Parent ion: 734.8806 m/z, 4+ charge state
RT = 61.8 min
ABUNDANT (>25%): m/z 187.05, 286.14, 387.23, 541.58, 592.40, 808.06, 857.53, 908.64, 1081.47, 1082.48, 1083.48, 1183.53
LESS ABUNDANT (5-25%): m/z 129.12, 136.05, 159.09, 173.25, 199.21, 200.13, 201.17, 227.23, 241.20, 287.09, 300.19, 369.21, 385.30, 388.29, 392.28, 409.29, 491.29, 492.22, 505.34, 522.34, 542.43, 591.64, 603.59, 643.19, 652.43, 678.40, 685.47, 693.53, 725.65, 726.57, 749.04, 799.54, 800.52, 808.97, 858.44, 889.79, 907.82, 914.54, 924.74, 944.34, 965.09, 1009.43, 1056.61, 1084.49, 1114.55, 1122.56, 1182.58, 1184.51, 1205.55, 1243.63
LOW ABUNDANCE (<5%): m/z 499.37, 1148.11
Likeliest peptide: LTGHIGPVMCLTVTQTSNQHDLVVTGSK [0.90]
Modifications: none
Intensity explained: 27%
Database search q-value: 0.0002
From protein: Kinesin-like protein KIF21B (Kif21b, Q9QXL1)
Residues: 1451-1478
Protein's organism: Mus musculus
Precursor neutral mass: 2935.493 Da
Peak assignments: [(129.12, "y1-H2O"), (187.05, "a2"), (392.28, "y4"), (409.29, "b4"), (491.29, "y5"), (505.34, "b10^2 or y14^3"), (522.34, "b5"), (685.47, "y7-H2O"), (693.53, "y13^2"), (808.06, "y15^2"), (857.53, "y16^2"), (907.82, "y17^2"), (1009.43, "b10"), (1081.47, "y20^2"), (1122.56, "b11"), (1205.55, "b12-H2O")]

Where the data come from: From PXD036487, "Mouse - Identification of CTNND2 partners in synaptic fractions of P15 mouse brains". Sample source (organism): Mus musculus. The sample: strain: Swiss; material: brain synaptic membrane fraction; time: postnatal day 15. Protease for the digest: trypsin. Peptides were fragmented with HCD and the spectra were recorded on Orbitrap Fusion. Fragment m/z values are accurate only to about 0.5.